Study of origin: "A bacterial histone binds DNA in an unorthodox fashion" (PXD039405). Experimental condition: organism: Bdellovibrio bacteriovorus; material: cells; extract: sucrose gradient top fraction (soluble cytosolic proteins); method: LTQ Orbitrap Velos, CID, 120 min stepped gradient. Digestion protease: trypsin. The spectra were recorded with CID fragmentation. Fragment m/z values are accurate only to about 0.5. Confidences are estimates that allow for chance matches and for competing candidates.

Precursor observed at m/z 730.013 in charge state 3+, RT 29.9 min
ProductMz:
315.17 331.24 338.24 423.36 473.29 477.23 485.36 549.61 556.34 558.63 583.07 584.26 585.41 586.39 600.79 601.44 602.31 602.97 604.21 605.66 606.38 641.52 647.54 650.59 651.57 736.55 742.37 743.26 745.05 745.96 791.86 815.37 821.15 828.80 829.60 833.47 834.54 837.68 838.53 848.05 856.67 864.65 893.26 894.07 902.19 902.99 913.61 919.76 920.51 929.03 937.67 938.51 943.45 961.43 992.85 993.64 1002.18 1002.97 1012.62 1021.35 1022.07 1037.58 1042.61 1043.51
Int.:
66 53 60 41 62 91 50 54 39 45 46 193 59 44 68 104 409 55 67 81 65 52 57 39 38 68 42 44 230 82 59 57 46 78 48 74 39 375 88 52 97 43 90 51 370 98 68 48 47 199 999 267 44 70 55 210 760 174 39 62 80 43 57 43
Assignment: NAEAEK(+57.02)NRQEQQVENSEK (0.85)
Elemental formula: C86H142N30O37; Theoretical neutral mass: 2187.0152 Da; Intensity explained: 50%; Backbone bonds with an ion: 12 of 17; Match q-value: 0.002; Measured neutral mass: 2187.017 Da; Order not shown by the fragments: N7-E10, S16-K18
Assigned peaks: 477.23 [y4+], 606.38 [y5+ +E], 833.47 [y7+ +QV], 961.43 [y8+ +Q], 745.05 [y12++], 837.68 [y13++ +K(+57.02)], 902.19 [y14++ +E], 937.67 [y15++ +A], 1002.18 [y16++ +E], 1037.58 [y17++ +A], 315.17 [b3+ +NAE], 742.37 [b12++], 856.67 [b14++ +VE], 913.61 [b15++ +N], 815.37 [y7-H2O+], 943.45 [y8-H2O+], 605.66 [b10-H2O++ or b10-NH3++], 893.26 [y14-H2O++ or y14-NH3++], 834.54 [y7+ isotope]